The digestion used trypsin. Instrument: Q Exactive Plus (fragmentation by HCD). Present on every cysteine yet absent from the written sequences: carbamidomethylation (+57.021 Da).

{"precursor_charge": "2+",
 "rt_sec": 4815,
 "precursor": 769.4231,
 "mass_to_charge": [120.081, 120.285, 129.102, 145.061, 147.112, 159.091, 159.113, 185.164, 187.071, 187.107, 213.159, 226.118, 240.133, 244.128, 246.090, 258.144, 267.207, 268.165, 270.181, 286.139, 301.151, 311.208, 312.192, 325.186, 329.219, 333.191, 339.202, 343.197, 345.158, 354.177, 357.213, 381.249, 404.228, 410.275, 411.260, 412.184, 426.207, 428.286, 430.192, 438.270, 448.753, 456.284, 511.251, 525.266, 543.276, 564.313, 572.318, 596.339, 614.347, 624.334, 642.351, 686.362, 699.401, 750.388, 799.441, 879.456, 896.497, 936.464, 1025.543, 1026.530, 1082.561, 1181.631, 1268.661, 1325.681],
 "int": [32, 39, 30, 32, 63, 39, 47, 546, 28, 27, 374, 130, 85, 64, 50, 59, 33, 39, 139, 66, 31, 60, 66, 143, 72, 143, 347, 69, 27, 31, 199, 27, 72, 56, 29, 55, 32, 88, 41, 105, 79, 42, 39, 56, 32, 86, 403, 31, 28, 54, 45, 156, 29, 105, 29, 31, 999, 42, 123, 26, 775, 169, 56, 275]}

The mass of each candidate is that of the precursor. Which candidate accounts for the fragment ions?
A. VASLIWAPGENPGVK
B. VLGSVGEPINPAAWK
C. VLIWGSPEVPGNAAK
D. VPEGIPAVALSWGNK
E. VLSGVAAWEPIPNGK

The answer is B.

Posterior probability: 0.99
Identified fragments:
ion	m/z
y1	147.112
y2	333.191
y3	404.228
y5	572.318
y6	686.362
y7	799.441
y8	896.497
y8^2	448.753
y9	1025.543
y10	1082.561
y11	1181.631
y12	1268.661
y13	1325.681
b2	213.159
b3	270.181
b4	357.213
b5	456.284
b7	642.351
y1-H2O	129.102
b4-H2O	339.202
b5-H2O	438.270
b7-H2O	624.334
a2	185.164
a4	329.219
a5	428.286
a7	614.347
internal-GS	145.061
internal-SV-CO	159.113
internal-GE	187.071
internal-SV	187.107
internal-GSV-H2O	226.118
internal-PAA	240.133
internal-GSV	244.128
internal-LGS	258.144
internal-VGE	286.139
internal-GSVG	301.151
internal-PIN	325.186
internal-NPAA	354.177
internal-PINPAA	564.313
immonium W	159.091